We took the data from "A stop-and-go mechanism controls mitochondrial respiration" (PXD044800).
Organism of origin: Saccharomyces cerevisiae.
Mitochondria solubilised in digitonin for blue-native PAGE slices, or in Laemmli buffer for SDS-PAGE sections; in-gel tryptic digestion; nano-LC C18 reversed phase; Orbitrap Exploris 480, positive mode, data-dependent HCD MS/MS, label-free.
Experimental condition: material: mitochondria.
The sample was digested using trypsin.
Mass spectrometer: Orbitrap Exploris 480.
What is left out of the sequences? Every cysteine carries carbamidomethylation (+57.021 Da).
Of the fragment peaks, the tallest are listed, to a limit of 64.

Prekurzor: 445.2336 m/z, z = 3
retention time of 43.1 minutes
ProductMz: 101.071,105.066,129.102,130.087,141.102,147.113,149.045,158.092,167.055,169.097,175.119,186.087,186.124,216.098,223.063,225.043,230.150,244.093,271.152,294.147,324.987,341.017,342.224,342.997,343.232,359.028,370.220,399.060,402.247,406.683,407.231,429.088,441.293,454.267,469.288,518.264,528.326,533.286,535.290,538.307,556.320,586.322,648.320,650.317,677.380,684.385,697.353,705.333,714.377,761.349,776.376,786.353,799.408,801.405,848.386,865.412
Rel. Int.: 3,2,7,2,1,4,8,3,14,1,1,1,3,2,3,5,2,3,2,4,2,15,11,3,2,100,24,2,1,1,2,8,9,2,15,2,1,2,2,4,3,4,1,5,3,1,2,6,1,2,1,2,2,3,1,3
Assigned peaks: 101.071 Q immonium, 129.102 y1-H2O, 130.087 y1-NH3, 147.113 y1, 230.150 y2-CH4SO, 271.152 b3, 294.147 y2, 342.224 a4, 343.232 y3-CH4SO, 370.220 b4, 407.231 y3, 441.293 a5, 469.288 b5, 518.264 y4-NH3, 528.326 a6, 535.290 y4, 538.307 b6-H2O, 556.320 b6, 586.322 y5-CH4SO, 650.317 y5, 684.385 b7, 714.377 y6-CH4SO, 761.349 y6-NH3, 799.408 b8, 801.405 y7-CH4SO, 848.386 y7-NH3, 865.412 y7
Peptide: RGGVVSQDQLM[+15.9949]K, probability 0.99
Monoisotopic mass: 1332.6820 Da | Explained intensity: 38% | Bond coverage: 9 of 11 | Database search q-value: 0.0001 | Protein: Cytochrome oxidase assembly protein SHY1 (SHY1, P53266) | Protein positions: 368-379 | Measured neutral mass: 1332.679 Da | Stretches of unproven order: R1-G3
Likely also present: NAGDMINR (2+), giving 175.119 y1, 186.087 b2, 402.247 y3, 533.286 y4, 705.333 y6, 776.376 y7